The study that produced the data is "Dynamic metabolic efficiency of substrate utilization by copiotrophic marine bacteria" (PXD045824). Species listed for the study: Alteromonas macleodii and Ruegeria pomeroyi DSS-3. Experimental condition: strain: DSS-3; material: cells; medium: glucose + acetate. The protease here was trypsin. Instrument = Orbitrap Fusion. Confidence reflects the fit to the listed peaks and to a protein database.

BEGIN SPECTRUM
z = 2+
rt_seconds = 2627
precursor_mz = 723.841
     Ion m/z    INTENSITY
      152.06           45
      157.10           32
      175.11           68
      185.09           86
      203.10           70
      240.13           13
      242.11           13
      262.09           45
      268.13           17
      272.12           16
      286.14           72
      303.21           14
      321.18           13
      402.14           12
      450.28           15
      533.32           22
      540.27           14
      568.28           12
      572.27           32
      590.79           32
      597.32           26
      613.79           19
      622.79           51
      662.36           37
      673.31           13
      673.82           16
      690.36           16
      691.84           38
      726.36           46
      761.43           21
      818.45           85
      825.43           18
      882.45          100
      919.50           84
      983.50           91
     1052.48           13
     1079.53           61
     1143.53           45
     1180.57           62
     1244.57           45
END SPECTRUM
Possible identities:
* TTTC(+57.02)TGVEM(+15.99)FRK 99%
Modifications: carbamidomethylation on C4 and oxidation on M9 | Calculated mass: 1445.6643 Da | Share of listed intensity explained: 89% | Backbone bonds with an ion: 10 of 11 | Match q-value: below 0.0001 | Protein match: Elongation factor Tu (tuf1, Q5LMR5) | Observed mass: 1445.667 Da | Residues the ladder does not order: R11-K12
Identified fragments: 303.21 y2 +RK, 450.28 y3 +F, 597.32 y4 +M(+15.99), 726.36 y5 +E, 825.43 y6 +V, 882.45 y7 +G, 983.50 y8 +T, 1143.53 y9 +C(+57.02), 572.27 y9++, 1244.57 y10 +T, 622.79 y10++, 673.31 y11++ +T, 203.10 b2 +TT, 533.32 y4-CH4SO, 662.36 y5-CH4SO, 761.43 y6-CH4SO, 818.45 y7-CH4SO, 919.50 y8-CH4SO, 1079.53 y9-CH4SO, 540.27 y9-CH4SO++, 1180.57 y10-CH4SO, 590.79 y10-CH4SO++, 613.79 y10-H2O++, 185.09 b2-H2O, 286.14 b3-H2O, 175.11 a2, 691.84 precursor-CH4SO++, 157.10 int GV, 262.09 int TC(+57.02), 673.82 y11++ 13C